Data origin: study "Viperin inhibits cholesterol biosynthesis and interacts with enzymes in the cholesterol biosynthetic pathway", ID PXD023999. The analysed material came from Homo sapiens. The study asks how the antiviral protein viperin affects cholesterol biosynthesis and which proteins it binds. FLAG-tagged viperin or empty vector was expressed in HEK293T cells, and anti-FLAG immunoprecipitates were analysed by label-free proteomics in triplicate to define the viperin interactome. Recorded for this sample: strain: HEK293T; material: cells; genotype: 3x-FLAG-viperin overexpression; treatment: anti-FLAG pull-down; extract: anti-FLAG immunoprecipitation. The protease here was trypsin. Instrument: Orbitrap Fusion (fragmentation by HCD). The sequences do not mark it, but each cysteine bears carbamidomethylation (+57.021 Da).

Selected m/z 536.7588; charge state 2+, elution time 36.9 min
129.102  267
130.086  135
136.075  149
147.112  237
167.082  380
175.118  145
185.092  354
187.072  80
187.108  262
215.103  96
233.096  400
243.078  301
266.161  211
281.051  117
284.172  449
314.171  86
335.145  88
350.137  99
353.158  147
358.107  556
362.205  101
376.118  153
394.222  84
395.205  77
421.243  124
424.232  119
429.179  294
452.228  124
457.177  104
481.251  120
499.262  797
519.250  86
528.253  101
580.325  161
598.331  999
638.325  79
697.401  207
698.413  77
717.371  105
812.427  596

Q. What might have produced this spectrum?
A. EMDVVSQHK, probability 0.99

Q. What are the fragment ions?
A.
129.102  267 y1-H2O
130.086  135 y1-NH3
136.075  149 n/a
147.112  237 y1
167.082  380 n/a
175.118  145 n/a
185.092  354 n/a
187.072  80 n/a
187.108  262 int VS
215.103  96 int DV
233.096  400 a2
243.078  301 b2-H2O
266.161  211 y2-H2O
281.051  117 n/a
284.172  449 y2
314.171  86 int DVV
335.145  88 int SQH-H2O
350.137  99 n/a
353.158  147 int SQH
358.107  556 b3-H2O
362.205  101 n/a
376.118  153 b3
394.222  84 y3-H2O
395.205  77 y3-NH3
421.243  124 n/a
424.232  119 n/a
429.179  294 n/a
452.228  124 int VSQH
457.177  104 b4-H2O
481.251  120 y4-H2O
499.262  797 y4
519.250  86 n/a
528.253  101 n/a
580.325  161 y5-H2O
598.331  999 y5
638.325  79 n/a
697.401  207 y6
698.413  77 n/a
717.371  105 n/a
812.427  596 y7

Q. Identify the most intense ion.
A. m/z 598.331 is labelled y5, which refers to the last 5 residues (VSQHK), charge 1+.

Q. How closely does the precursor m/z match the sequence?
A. The m/z should be 536.7582 in theory, so the error is +1.1 ppm.